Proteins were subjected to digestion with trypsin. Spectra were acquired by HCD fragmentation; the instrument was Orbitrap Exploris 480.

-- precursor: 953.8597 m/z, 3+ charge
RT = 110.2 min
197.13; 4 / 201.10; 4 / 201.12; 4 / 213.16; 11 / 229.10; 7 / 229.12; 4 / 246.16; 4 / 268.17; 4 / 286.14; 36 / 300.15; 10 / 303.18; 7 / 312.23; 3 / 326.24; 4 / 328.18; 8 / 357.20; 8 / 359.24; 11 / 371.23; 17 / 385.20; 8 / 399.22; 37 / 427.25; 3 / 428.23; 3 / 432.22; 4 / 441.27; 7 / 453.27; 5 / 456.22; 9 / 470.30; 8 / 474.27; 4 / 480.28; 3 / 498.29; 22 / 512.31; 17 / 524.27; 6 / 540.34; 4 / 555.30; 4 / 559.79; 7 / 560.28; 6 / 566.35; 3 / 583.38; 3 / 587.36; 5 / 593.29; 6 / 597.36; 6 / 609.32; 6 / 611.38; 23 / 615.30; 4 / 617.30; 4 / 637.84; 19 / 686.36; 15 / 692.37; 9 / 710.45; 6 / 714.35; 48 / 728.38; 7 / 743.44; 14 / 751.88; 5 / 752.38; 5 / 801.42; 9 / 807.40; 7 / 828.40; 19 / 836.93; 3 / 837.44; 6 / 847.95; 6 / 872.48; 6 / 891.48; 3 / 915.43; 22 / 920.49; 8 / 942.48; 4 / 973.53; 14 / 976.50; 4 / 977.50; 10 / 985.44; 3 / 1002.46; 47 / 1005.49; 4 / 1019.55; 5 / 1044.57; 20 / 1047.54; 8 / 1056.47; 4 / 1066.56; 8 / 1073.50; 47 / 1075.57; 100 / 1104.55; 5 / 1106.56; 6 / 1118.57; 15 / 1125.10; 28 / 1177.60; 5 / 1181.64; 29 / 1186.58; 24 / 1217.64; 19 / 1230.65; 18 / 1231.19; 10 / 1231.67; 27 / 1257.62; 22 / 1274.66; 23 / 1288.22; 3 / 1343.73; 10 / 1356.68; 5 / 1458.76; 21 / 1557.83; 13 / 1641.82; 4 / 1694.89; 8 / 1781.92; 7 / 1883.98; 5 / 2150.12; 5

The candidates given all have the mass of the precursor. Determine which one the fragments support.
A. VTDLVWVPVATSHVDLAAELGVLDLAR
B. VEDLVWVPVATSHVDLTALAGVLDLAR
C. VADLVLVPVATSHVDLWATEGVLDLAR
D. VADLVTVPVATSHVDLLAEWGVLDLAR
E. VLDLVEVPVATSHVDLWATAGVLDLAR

C = VADLVLVPVATSHVDLWATEGVLDLAR.

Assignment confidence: almost certain, 99%
Explained peaks: 1075.57 y20^2 | 399.22 b4 | 286.14 b3 | 1181.64 y22^2 | 1125.10 y21^2 | 611.38 b6 | 498.29 b5 | 1458.76 y13 | 1044.57 y10 | 1230.65 y11 | 371.23 a4 | 973.53 y9 | 743.44 y7 | 1557.83 y14 | 359.24 y3 | 213.16 internal LV | 977.50 y18^2 | 1343.73 y12 | 1231.19 y23^2 | 300.15 internal ADL | 1694.89 y15 | 1066.56 y20-H2O^2 | 470.30 a5 | 441.27 internal DLVL | 1781.92 y16 | 847.95 y15^2 | 872.48 y8 | 710.45 b7 | 2150.12 y20 | 587.36 y5 | 326.24 internal LVL | 268.17 internal PVA | 474.27 y4 | 201.12 internal DL-CO | 229.12 internal DL | 246.16 y2 | 197.13 internal VP | 312.23 internal VLV | 480.28 b5-H2O | 428.23 y8-NH3^2 | 583.38 a6
Probable second peptide in the scan: LPVMMGVTFAAVGPMVAIASSNPGQEGAR, 3+, precursor 953.48. Ions: 303.18 y3 | 432.22 y4 | 617.30 y6 | 714.35 y7 | 728.38 b7 | 828.40 y8 | 915.43 y9 | 976.50 b9 | 1002.46 y10 | 1047.54 b10 | 1073.50 y11 | 1118.57 b11 | 1186.58 y12 | 1217.64 b12 | 1257.62 y13 | 1274.66 b13 | 1356.68 y14